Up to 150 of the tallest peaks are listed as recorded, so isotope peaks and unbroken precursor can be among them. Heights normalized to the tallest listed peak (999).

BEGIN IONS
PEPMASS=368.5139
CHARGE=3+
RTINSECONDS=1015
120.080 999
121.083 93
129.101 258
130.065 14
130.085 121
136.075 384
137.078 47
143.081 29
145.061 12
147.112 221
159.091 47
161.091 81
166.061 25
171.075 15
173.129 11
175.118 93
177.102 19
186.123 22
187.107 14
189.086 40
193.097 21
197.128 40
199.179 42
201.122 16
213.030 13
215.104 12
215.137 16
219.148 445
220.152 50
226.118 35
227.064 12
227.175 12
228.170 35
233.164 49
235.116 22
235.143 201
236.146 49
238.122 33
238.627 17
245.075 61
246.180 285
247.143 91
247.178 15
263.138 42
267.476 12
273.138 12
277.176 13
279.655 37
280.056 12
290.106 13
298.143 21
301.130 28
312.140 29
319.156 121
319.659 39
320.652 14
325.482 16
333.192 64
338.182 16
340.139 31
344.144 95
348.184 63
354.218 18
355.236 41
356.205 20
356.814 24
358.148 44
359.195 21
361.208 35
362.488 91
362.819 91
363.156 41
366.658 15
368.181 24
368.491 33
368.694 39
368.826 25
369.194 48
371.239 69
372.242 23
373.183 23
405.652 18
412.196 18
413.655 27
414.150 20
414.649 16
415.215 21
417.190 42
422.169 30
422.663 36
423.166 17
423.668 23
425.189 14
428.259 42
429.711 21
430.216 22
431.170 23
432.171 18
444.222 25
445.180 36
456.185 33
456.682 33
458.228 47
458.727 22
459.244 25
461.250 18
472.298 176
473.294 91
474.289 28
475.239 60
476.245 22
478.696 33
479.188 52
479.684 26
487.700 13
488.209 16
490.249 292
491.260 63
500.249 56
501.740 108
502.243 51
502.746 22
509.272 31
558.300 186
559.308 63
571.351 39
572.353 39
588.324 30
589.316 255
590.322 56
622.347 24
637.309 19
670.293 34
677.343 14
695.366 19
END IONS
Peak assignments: y1-H2O 129.101, y1-NH3 130.085, Imm-Y 136.075, Imm-Y+i 137.078, y1 147.112, Imm-W 159.091, a2 161.091, b2-H2O 171.075, b2 189.086, y4^2 279.655, y2 333.192, y5^2 348.184, internal GYH 358.148, internal PQW 412.196, y6^2 429.711, y6^2+i 430.216, y3-NH3 444.222, internal SGYH 445.180, y7^2 458.228, y7^2+i 458.727, y3 461.250, y8^2 501.740, y8^2+i 502.243, y8^2+2i 502.746, y4 558.300, y4+i 559.308, y5 695.366
Putative IDs:
  TSGYHPQWK (prob. 99%)
Modified residues: none | Molecular formula: C51H70N14O14 | Mass error: +0.3 ppm | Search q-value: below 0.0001 | Neutral mass: 1102.520 Da

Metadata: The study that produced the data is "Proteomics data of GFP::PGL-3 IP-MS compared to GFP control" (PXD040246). Taxonomy: Caenorhabditis elegans. The sample: material: embryos; treatment: heat stress (26 °C); extract: GFP-Trap immunoprecipitation. Proteins were subjected to digestion with trypsin. Tandem mass spectra were obtained on Orbitrap Exploris 480 by means of HCD fragmentation.